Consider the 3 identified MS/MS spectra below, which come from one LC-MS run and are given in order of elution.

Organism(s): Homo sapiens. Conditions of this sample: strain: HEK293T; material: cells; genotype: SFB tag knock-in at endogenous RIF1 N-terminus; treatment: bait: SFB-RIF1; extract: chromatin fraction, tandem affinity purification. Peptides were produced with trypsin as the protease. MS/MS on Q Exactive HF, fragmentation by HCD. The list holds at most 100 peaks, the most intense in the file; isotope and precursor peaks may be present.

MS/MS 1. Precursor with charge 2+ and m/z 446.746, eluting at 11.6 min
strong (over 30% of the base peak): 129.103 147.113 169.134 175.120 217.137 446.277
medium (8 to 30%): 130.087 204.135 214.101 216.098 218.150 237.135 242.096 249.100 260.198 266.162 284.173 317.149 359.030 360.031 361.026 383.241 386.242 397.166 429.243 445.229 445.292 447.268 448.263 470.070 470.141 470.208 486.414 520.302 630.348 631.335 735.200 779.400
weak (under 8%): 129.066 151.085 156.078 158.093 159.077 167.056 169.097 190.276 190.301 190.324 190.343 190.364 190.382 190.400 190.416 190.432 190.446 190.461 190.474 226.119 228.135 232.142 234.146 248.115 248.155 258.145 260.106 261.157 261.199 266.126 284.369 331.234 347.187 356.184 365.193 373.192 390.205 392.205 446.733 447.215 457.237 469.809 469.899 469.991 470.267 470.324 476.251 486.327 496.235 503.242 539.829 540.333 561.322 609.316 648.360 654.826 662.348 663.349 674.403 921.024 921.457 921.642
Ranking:
1. LMQHVHK (0.99)
Assignments: 147.113 (y1 +K), 284.173 (y2 +H), 383.241 (y3 +V), 520.302 (y4 +H), 648.360 (y5 +Q), 779.400 (y6 +M), 390.205 (y6++), 373.192 (b3 +LMQ), 609.316 (b5 +HV), 129.103 (y1-H2O), 130.087 (y1-NH3), 266.162 (y2-H2O), 631.335 (y5-NH3), 217.137 (a2), 365.193 (int QHV), 397.166 (int MQH), 496.235 (int MQHV)

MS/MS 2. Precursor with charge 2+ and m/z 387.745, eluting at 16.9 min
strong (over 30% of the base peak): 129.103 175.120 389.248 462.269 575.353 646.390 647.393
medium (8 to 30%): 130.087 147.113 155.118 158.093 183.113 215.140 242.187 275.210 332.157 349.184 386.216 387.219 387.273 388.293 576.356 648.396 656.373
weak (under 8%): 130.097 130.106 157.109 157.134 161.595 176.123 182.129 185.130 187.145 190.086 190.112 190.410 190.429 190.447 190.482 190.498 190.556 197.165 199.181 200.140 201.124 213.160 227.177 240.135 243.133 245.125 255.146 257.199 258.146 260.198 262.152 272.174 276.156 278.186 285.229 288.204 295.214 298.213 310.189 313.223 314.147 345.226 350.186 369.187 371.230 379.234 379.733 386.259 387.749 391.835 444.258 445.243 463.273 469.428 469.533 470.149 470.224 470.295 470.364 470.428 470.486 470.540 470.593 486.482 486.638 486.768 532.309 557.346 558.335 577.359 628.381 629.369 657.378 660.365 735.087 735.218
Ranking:
1. KALISSR (0.99)
Assignments: 175.120 (y1 +R), 262.152 (y2 +S), 349.184 (y3 +S), 462.269 (y4 +I), 575.353 (y5 +L), 646.390 (y6 +A), 200.140 (b2 +KA), 313.223 (b3 +L), 157.109 (y1-H2O), 158.093 (y1-NH3), 245.125 (y2-NH3), 332.157 (y3-NH3), 444.258 (y4-H2O), 445.243 (y4-NH3), 557.346 (y5-H2O), 628.381 (y6-H2O), 629.369 (y6-NH3), 182.129 (b2-H2O), 183.113 (b2-NH3), 295.214 (b3-H2O), 285.229 (a3), 379.234 (p-NH3++), 387.749 (p++), 157.134 (int AL-CO), 185.130 (int AL), 199.181 (int LI-CO), 201.124 (int IS), 227.177 (int LI), 298.213 (int ALI), 176.123 (y1 13C), 350.186 (y3 13C), 379.733 (p-NH3++ 13C), 463.273 (y4 13C), 576.356 (y5 13C), 577.359 (y5 13C2), 647.393 (y6 13C), 648.396 (y6 13C2)

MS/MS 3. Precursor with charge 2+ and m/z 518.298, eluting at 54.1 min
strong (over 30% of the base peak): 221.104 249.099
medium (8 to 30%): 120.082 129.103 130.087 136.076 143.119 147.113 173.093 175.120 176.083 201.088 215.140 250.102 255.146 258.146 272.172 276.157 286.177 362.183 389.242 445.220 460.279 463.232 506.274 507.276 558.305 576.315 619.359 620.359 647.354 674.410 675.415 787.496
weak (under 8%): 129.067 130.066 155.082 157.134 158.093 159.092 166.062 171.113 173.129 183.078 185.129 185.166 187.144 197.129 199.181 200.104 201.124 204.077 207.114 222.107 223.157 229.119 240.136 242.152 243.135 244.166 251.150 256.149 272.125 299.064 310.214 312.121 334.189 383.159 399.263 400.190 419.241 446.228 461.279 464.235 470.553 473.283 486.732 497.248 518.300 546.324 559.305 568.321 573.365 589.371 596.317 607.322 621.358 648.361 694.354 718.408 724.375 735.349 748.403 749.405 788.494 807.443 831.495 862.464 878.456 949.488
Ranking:
1. [Gln->pyro-Glu]-QHITLALEK (0.99)
Assignments: 147.113 (y1 +K), 276.157 (y2 +E), 389.242 (y3 +L), 460.279 (y4 +A), 573.365 (y5 +L), 674.410 (y6 +T), 787.496 (y7 +I), 249.099 (b2 +[Gln->pyro-Glu]-QH), 362.183 (b3 +I), 463.232 (b4 +T), 576.315 (b5 +L), 647.354 (b6 +A), 129.103 (y1-H2O), 130.087 (y1-NH3), 258.146 (y2-H2O), 445.220 (b4-H2O), 558.305 (b5-H2O), 221.104 (a2), 334.189 (a3), 619.359 (a6), 518.300 (p++), 157.134 (int LA-CO), 185.129 (int LA), 187.144 (int IT-CO), 197.129 (int IT-H2O), 215.140 (int IT), 223.157 (int HI-CO), 243.135 (int LE), 251.150 (int HI), 286.177 (int TLA), 399.263 (int ITLA), 222.107 (a2 13C), 250.102 (b2 13C), 446.228 (b4-H2O 13C), 461.279 (y4 13C), 464.235 (b4 13C), 559.305 (b5-H2O 13C), 648.361 (b6 13C), 675.415 (y6 13C), 788.494 (y7 13C)